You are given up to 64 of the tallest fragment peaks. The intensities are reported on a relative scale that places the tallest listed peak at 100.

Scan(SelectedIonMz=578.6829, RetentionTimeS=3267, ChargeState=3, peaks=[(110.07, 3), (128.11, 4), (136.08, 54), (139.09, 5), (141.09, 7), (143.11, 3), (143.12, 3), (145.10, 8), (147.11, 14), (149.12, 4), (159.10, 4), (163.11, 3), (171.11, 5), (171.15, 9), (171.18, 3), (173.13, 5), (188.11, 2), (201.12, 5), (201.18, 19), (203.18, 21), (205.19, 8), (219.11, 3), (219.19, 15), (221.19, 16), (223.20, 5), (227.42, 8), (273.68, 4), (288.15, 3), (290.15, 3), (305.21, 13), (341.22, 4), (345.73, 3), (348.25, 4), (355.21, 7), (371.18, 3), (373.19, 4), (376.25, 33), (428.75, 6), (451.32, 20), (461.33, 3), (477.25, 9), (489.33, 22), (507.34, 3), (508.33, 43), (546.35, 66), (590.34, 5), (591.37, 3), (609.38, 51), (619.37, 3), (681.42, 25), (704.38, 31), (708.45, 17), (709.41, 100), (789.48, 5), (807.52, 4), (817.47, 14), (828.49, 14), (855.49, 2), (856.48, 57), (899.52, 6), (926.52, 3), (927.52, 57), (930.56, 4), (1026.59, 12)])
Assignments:
136.08,imm(Y)
171.11,internal LG
173.13,internal VT-CO
201.12,internal VT
219.11,internal FA
305.21,whole tag
345.73,y4-H2O++
348.25,a1
376.25,b1
451.32,y1
461.33,a2
489.33,b2
508.33,y2
546.35,b3
591.37,y3-H2O
609.38,y3
681.42,a4
708.45,y4
709.41,b4
807.52,y5
828.49,a5
856.48,b5
899.52,a6
927.52,b6
1026.59,b7
Candidate: [iTRAQ8plex]-ALGYFAVVTGK[iTRAQ8plex] - confident
Molecular formula: C68[13C]14H132N18[15N]2O20 | Calculated mass: 1733.0337 Da | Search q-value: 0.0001 | Source protein: Dynamin-like GTPase OPA1, mitochondrial (OPA1, A0A452EKR4) | Protein positions: 550-560 | Species: Capra hircus | Measured neutral mass: 1733.027 Da

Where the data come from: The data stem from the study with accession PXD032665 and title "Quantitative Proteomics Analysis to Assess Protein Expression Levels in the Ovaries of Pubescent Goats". The sample material stems from Capra hircus. Sample conditions: strain: Anhui white goat; material: ovary; itraq mix: prepubertal and pubertal ovaries. Digestion enzyme: trypsin. Acquisition was done on Q Exactive HF.